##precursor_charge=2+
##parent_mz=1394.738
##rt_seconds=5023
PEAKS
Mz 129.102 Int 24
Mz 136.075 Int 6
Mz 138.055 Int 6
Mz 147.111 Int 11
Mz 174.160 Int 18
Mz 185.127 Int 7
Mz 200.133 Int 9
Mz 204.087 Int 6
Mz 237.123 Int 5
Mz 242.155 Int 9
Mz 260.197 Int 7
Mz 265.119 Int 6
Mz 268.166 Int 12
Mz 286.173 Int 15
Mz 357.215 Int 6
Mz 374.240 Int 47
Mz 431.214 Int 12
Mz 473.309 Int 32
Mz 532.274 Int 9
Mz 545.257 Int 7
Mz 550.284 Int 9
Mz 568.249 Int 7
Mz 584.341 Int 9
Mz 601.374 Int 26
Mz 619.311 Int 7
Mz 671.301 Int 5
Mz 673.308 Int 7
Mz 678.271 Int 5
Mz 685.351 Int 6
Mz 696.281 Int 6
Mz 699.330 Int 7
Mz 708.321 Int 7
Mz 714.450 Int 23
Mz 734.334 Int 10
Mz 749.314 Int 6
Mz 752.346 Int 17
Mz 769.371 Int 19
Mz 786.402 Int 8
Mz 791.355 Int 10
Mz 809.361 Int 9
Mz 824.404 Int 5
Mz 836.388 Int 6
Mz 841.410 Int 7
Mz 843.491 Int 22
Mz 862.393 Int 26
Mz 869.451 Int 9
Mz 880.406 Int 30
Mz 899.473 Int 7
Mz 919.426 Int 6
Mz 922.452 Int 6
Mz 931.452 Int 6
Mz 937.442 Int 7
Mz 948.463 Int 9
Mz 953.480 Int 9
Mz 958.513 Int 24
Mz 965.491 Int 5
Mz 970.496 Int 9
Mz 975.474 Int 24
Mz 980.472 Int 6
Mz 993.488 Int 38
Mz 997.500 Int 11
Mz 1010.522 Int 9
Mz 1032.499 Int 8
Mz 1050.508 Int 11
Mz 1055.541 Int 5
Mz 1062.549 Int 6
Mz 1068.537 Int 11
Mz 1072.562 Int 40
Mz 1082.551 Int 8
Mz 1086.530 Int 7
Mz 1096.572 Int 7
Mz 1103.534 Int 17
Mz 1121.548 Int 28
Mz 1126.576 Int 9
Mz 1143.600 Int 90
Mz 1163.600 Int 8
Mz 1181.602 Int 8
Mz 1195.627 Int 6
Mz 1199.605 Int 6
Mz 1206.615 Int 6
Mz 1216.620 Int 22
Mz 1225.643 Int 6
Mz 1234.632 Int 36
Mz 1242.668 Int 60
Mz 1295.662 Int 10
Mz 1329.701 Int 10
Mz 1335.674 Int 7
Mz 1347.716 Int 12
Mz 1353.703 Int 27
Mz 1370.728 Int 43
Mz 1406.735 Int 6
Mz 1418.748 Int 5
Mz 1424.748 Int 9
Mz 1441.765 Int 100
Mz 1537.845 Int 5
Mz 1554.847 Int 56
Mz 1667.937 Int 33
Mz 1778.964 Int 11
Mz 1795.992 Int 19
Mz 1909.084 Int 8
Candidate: ALTYTSDQLQLLAQVANDELQVNIK - near certain
Modified residues: none; Elemental formula: C122H202N32O42; Backbone bonds with an ion: 20 of 24
Labelled peaks: 129.102 is y(1)-H2O | 136.075 is immonium Y | 147.111 is y(1) | 185.127 is b(2) | 237.123 is TY-CO internal | 260.197 is y(2) | 265.119 is TY internal | 268.166 is b(3)-H2O | 286.173 is b(3) | 357.215 is y(3)-NH3 | 374.240 is y(3) | 473.309 is y(4) | 532.274 is b(5)-H2O | 550.284 is b(5) | 584.341 is y(5)-NH3 | 619.311 is b(6)-H2O | 714.450 is y(6) | 734.334 is b(7)-H2O | 752.346 is b(7) | 843.491 is y(7) | 862.393 is b(8)-H2O | 880.406 is b(8) | 958.513 is y(8) | 965.491 is a(9) | 975.474 is b(9)-H2O | 993.488 is b(9) | 1055.541 is y(9)-NH3 | 1072.562 is y(9) | 1103.534 is b(10)-H2O | 1121.548 is b(10) | 1126.576 is y(10)-NH3 | 1143.600 is y(10) | 1216.620 is b(11)-H2O | 1225.643 is y(11)-NH3 | 1234.632 is b(11) | 1242.668 is y(11) | 1329.701 is b(12)-H2O | 1347.716 is b(12) | 1353.703 is y(12)-NH3 | 1370.728 is y(12) | 1418.748 is b(13) | 1424.748 is y(13)-NH3 | 1441.765 is y(13) | 1554.847 is y(14) | 1667.937 is y(15) | 1778.964 is y(16)-NH3 | 1795.992 is y(16) | 1909.084 is y(17)

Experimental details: The digest was prepared with trypsin.